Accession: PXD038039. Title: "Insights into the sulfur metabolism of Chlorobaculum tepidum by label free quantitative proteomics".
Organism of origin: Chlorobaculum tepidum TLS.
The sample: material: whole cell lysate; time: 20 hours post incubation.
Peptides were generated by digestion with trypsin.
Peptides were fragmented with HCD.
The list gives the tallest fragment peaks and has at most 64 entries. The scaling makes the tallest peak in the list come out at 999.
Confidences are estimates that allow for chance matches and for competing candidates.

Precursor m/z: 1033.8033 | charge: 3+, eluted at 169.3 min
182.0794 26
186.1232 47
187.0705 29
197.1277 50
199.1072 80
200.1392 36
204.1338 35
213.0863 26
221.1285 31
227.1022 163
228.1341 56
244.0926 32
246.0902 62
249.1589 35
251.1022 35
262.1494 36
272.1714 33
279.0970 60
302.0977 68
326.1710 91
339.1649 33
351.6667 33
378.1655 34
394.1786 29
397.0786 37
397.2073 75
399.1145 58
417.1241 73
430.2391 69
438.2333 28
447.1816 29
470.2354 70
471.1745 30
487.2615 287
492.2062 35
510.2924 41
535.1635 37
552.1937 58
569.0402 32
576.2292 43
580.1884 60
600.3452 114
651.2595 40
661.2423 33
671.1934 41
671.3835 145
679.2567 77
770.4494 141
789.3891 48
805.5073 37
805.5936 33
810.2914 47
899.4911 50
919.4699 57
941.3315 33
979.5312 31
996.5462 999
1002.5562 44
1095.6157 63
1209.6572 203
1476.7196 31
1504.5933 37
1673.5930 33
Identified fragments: y2 262.1494 | y4 430.2391 | y5 487.2615 | y6 600.3452 | y7 671.3835 | y8 770.4494 | y9 899.4911 | y10 996.5462 | y11 1095.6157 | y12 1209.6572 | b3 302.0977 | b4 417.1241 | b5 580.1884 | b6 679.2567 | b7 810.2914 | b8 941.3315 | y5-NH3 470.2354 | b4-H2O 399.1145 | b6-H2O 661.2423 | a5 552.1937 | a6 651.2595 | internal GE 187.0705 | internal VP 197.1277 | internal PE-CO 199.1072 | internal IN-CO 200.1392 | internal PE 227.1022 | internal IN 228.1341 | internal DQ 244.0926 | internal DY-CO 251.1022 | internal DY 279.0970 | internal VPE 326.1710 | internal DYV 378.1655 | internal YVM 394.1786 | internal PEVA 397.2073 | internal TFDQ 492.2062 | internal PEVAI 510.2924
Candidates:
- DGEDYVMMDTETFDQINVPEVAIGPASR (99%)
Elemental formula: C132H203N33O49S2
Calculated mass: 3098.3849 Da
Precursor mass error: +1.0 ppm
Matched intensity: 78%
Bond coverage: 16 of 27
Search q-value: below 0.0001
Observed mass: 3098.388 Da